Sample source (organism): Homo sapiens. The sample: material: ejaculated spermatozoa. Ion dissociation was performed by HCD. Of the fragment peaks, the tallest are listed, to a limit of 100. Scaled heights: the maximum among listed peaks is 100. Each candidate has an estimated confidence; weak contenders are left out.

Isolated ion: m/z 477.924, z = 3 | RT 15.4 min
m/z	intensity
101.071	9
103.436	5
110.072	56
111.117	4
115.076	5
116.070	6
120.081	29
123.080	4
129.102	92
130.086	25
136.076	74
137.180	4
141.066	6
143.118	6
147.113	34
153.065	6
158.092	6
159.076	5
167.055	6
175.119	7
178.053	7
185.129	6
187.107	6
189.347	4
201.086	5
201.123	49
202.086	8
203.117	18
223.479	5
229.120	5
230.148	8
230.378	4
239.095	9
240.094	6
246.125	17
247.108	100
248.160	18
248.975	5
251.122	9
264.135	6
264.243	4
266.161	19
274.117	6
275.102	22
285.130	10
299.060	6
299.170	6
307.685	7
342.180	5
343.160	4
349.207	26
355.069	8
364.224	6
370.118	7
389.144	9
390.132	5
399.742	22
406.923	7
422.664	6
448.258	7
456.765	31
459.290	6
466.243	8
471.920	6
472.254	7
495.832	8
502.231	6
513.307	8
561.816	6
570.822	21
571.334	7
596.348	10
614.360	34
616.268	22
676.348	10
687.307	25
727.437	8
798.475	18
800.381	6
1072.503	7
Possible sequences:
1. QYDLNALHKTTK: 99%
PTMs: none
Calculated monoisotopic mass: 1430.7518 Da
Explained intensity: 66%
Cleavages seen: 9 of 11
Source protein: Semenogelin-1 (SEMG1, P04279)
Protein positions: 84-95
Stretches of unproven order: Q1-Y2, H8-K9
Fragment ions: y1 147.113, y2 248.160, y3 349.207, y5 614.360, y5^2 307.685, y6 727.437, y6^2 364.224, y7 798.475, y7^2 399.742, y8^2 456.765, y9^2 513.307, y10^2 570.822, y1-H2O 129.102, y1-NH3 130.086, y2-H2O 230.148, y2-NH3^2 116.070, y4-H2O 459.290, y5-H2O 596.348, y5-NH3^2 299.170, y8-NH3^2 448.258, y10-H2O^2 561.816, b2-H2O 274.117, b2-NH3 275.102, b3-H2O 389.144, b3-NH3 390.132, b4-H2O 502.231, b5-H2O 616.268, b6-H2O 687.307, b7-H2O 800.381, a1 101.071, a2 264.135, precursor-H2O^3 471.920, precursor-NH3^3 472.254, int AL 185.129, int DL-CO 201.123, int DL 229.120, int HK 266.161, int DLN 343.160, imm(H) 110.072, imm(Y) 136.076